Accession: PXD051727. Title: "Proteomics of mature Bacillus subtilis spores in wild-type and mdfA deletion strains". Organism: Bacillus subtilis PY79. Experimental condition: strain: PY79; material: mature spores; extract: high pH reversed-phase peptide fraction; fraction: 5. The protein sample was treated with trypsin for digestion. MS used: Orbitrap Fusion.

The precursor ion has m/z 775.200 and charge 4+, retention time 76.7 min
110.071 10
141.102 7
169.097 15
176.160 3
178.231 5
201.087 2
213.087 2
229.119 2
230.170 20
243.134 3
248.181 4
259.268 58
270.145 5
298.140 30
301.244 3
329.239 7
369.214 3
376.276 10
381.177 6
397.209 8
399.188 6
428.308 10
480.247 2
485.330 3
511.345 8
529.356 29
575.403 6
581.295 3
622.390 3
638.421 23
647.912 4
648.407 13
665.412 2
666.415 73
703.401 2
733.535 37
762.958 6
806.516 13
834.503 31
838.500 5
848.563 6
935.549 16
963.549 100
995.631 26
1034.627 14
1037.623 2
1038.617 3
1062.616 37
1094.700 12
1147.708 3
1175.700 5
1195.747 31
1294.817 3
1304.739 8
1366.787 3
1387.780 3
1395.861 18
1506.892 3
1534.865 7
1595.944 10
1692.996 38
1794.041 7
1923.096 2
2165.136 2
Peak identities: imm(H) = 110.071 | int PA-CO = 141.102 | int PA = 169.097 | int AE = 201.087 | int EV = 229.119 | intact tag = 230.170 | int LE = 243.134 | int TPA = 270.145 | int PAE = 298.140 | a1 = 301.244 | b1 = 329.239 | y1 = 376.276 | int PAEV = 397.209 | int ETPA = 399.188 | b2 = 428.308 | b3-H2O = 511.345 | b3 = 529.356 | a4 = 638.421 | y7++ = 647.912 | b4-H2O = 648.407 | b4 = 666.415 | b11++ = 703.401 | y2 = 733.535 | y9++ = 762.958 | a6 = 806.516 | b6 = 834.503 | y3 = 848.563 | a7 = 935.549 | b7 = 963.549 | y4 = 995.631 | a8 = 1034.627 | b8 = 1062.616 | y5 = 1094.700 | a9 = 1147.708 | b9 = 1175.700 | y6 = 1195.747 | y7 = 1294.817 | b10 = 1304.739 | b11-H2O = 1387.780 | y8 = 1395.861 | y9-H2O = 1506.892 | y10 = 1595.944 | y11 = 1692.996 | y12 = 1794.041 | y13 = 1923.096
Possible identities:
1) (tmt)-VVTHPAEVLETPAETVTVFDK(tmt)K(tmt), probability 0.99
Calculated mass: 3096.7679 Da | Intensity explained: 85% | Cleavages seen: 20 of 21 | From protein: Peptide deformylase 1 (defA, P94462) | Protein's organism: Bacillus subtilis